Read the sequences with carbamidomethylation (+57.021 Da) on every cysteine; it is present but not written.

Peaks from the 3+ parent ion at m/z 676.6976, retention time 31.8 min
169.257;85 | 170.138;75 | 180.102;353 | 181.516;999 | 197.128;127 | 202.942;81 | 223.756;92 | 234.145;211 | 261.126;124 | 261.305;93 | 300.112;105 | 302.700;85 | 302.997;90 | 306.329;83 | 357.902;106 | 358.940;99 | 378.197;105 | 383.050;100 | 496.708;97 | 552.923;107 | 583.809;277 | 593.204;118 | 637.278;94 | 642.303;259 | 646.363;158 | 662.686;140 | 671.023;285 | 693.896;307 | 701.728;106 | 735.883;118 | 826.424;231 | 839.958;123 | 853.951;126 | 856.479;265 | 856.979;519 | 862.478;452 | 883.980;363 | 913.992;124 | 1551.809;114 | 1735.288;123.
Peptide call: CRPVELAPSRPLAATSFR (strong, 90%)
Calculated monoisotopic mass: 2027.0735 Da | Mass error: -1.2 ppm | Backbone bonds with an ion: 6 of 17 | Protein: Uncharacterized protein (CHLRE_02g084150v5, A0A2K3E0P6)
Matched peaks: 300.112 = b2-NH3 | 378.197 = b6++ | 583.809 = b10++ | 642.303 = b5 | 671.023 = p-NH3+++ | 693.896 = y13++ | 826.424 = b7 | 853.951 = b16++ | 856.479 = y16++ | 856.979 = y16++ iso1 | 862.478 = y8

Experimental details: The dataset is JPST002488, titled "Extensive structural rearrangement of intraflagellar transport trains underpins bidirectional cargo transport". Source organism: Chlamydomonas reinhardtii. The sample: strain: CC-4422 (dhc1b-3, mt+); genotype: dhc1b-3 temperature-sensitive dynein-2 heavy chain mutant; material: cilia; treatment: 34 °C for 10 hours, in situ DSSO cross-linking; medium: Tris-acetate-phosphate (TAP); extract: DSSO cross-linked peptides, size exclusion chromatography fraction; fraction: SEC C4. Cleavage enzyme: trypsin. Which instrument? Orbitrap Eclipse.